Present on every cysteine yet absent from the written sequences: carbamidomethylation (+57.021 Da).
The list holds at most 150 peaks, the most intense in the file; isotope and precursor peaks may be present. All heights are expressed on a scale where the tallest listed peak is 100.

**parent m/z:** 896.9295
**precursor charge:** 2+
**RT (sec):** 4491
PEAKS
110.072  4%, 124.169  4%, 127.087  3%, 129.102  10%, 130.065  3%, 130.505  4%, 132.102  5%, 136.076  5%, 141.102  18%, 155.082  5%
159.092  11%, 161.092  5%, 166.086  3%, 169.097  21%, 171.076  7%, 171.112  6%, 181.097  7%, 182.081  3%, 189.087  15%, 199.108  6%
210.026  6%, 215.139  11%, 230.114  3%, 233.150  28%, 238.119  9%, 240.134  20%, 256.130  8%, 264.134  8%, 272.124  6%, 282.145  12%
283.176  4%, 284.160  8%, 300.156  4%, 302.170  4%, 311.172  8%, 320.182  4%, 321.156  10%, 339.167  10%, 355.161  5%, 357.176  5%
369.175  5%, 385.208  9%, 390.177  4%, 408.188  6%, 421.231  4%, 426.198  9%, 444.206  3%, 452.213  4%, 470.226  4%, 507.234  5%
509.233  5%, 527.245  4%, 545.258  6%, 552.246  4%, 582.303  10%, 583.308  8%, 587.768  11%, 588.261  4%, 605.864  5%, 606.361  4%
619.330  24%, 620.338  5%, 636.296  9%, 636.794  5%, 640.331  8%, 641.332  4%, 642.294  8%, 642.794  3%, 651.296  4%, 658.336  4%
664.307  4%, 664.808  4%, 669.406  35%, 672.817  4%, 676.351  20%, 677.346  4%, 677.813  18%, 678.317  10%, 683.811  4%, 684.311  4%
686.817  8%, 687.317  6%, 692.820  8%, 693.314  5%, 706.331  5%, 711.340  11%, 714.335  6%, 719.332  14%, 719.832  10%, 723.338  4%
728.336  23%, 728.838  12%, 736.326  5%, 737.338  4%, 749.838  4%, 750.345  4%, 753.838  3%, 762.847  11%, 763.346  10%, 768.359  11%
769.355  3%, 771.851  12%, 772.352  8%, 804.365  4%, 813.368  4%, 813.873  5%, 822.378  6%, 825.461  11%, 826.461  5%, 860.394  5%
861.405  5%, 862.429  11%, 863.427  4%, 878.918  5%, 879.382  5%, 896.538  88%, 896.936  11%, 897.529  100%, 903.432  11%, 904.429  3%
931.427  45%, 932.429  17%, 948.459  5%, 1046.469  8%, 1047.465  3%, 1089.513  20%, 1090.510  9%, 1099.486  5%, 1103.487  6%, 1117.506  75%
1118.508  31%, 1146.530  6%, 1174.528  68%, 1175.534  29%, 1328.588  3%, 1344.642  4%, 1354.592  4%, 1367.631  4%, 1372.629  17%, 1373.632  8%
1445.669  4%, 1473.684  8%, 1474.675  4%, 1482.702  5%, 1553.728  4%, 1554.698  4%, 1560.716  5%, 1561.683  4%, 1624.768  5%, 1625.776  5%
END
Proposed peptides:
1. APAADREGYWGPTTSTL - 0.99
Modifications: none | Elemental formula: C79H117N21O27 | Error: +0.9 ppm | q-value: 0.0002 | Organism: Homo sapiens | Stretches of unproven order: none
Interpreted peaks:
132.102 → y1
233.150 → y2
320.182 → y3
421.231 → y4
619.330 → y6
676.351 → y7
862.429 → y8
1482.702 → y13
1553.728 → y14
1624.768 → y15
861.405 → y16++
169.097 → b2
240.134 → b3
311.172 → b4
426.198 → b5
582.303 → b6
711.340 → b7
768.359 → b8
931.427 → b9
1117.506 → b10
1174.528 → b11
587.768 → b11++
636.296 → b12++
1372.629 → b13
686.817 → b13++
1473.684 → b14
737.338 → b14++
1560.716 → b15
215.139 → y2-H2O
302.170 → y3-H2O
658.336 → y7-H2O
804.365 → y15-NH3++
408.188 → b5-H2O
1099.486 → b10-H2O
677.813 → b13-H2O++
728.336 → b14-H2O++
771.851 → b15-H2O++
822.378 → b16-H2O++
141.102 → a2
283.176 → a4
903.432 → a9
1089.513 → a10
1146.530 → a11
1344.642 → a13
896.936 → precursor++
127.087 → GP-CO internal
155.082 → GP internal
161.092 → TS-CO internal
171.076 → TS-H2O internal
171.112 → PT-CO internal
181.097 → PT-H2O internal
189.087 → TS internal
199.108 → PT internal
238.119 → GPT-H2O internal
256.130 → GPT internal
282.145 → PTT-H2O internal
300.156 → PTT internal
355.161 → PAAD internal
357.176 → GPTT internal
136.076 → immonium Y
159.092 → immonium W
620.338 → y6 iso1
636.794 → b12++ iso1
678.317 → b13-H2O++ iso1
687.317 → b13++ iso1
728.838 → b14-H2O++ iso1
772.352 → b15-H2O++ iso1
863.427 → y8 iso1
904.429 → a9 iso1
932.429 → b9 iso1
1090.510 → a10 iso1
1118.508 → b10 iso1
1175.534 → b11 iso1
1373.632 → b13 iso1
1474.675 → b14 iso1
1625.776 → y15 iso1

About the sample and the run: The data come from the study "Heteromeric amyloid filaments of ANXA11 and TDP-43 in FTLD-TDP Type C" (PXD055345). Species: Homo sapiens. Experimental condition: material: prefrontal cortex, sarkosyl-insoluble filament extract; clinical group: FTLD-TDP type C; extract: sarkosyl-insoluble, chymotrypsin digest; fraction: 3. Digested with chymotrypsin. Recorded with HCD fragmentation (instrument: Q Exactive Plus).